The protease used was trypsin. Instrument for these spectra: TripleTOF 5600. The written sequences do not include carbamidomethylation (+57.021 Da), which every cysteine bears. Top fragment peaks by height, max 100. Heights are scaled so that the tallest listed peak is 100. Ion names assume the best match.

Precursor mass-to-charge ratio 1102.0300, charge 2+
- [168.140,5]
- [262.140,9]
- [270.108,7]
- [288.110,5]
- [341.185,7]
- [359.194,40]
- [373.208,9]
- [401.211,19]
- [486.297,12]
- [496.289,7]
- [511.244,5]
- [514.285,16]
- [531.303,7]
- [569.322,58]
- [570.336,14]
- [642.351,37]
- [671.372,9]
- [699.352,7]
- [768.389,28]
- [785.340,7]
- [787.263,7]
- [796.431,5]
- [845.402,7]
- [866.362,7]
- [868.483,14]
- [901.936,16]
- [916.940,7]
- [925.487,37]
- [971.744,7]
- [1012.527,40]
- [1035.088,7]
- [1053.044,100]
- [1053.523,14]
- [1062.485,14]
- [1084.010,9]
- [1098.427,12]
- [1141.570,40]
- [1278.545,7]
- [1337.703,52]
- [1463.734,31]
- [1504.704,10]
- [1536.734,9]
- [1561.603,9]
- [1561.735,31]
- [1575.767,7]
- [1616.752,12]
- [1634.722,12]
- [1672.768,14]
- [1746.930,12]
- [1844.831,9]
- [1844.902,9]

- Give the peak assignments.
  262.140 [y2 +DK] | 359.194 [y3 +P] | 569.322 [y5 +PL] | 868.483 [y8 +PTT] | 925.487 [y9 +G] | 1012.527 [y10 +S] | 1141.570 [y11 +E] | 1337.703 [y13 +PV] | 1504.704 [y14 +S(+79.97)] | 1561.735 [y15 +G] | 845.402 [y16++ +Q] | 901.936 [y17++ +L] | 401.211 [b4] | 514.285 [b5 +L] | 642.351 [b6 +Q] | 866.362 [b8 +GS(+79.97)] | 1062.485 [b10 +PV] | 1278.545 [b12 +ES] | 1634.722 [b16] | 1844.902 [b18 +PL] | 341.185 [y3-H2O] | 1463.734 [y15-H3PO4] | 1672.768 [y16-NH3] | 270.108 [b3-H2O] | 768.389 [b8-H3PO4] | 1536.734 [b16-H3PO4] | 1616.752 [b16-H2O] | 373.208 [a4] | 486.297 [a5] | 1053.044 [precursor-H3PO4++]

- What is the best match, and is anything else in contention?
  ATDILQGS(+79.97)PVESGPTTPLPDK
P(correct): 0.99
Could also be: none

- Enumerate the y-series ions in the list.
  y2, y3, y5, y8, y9, y10, y11, y13, y14, y15, y16 and y17.

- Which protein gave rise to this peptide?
  Bromo domain-containing protein (C24_LOCUS2110, A0A5S9VDK4), residues 157 to 177; it is shared, with other genes numbering 3.

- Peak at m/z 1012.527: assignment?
  Assignment for m/z 1012.527: y10, i.e. the last 10 residues (SGPTTPLPDK), charge 1+.

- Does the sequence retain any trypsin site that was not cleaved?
  None present.